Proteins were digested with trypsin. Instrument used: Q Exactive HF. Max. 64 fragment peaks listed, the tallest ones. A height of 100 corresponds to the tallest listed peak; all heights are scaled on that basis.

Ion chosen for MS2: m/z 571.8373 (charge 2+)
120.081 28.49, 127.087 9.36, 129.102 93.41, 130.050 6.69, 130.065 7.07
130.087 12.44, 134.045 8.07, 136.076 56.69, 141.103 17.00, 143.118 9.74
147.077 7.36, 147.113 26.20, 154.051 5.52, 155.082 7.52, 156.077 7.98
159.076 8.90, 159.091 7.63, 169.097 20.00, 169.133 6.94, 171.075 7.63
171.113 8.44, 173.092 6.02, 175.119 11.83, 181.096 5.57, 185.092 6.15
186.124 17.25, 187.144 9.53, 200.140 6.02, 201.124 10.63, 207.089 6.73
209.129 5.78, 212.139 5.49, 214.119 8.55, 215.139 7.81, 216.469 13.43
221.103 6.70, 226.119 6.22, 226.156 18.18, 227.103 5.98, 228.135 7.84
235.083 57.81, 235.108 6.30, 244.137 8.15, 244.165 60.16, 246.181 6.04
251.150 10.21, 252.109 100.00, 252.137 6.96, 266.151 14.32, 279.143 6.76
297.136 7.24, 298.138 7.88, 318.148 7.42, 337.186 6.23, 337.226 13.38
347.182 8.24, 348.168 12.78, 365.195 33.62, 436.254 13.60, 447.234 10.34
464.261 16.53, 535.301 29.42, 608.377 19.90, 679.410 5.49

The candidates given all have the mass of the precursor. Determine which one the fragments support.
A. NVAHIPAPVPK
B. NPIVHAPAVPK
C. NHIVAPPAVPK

The answer is C. Tally of matched b and y ions: 5 for A, 2 for B and 8 for C.

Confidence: firm
Fragment annotation: 129.102 is y1-H2O, 130.087 is y1-NH3, 147.113 is y1, 226.156 is y2-H2O, 235.083 is b2-NH3, 244.165 is y2, 252.109 is b2, 266.151 is internal APP, 337.186 is internal APPA, 347.182 is b3-H2O, 348.168 is b3-NH3, 365.195 is b3, 447.234 is b4-NH3, 464.261 is b4, 535.301 is b5, 608.377 is y6, 679.410 is y7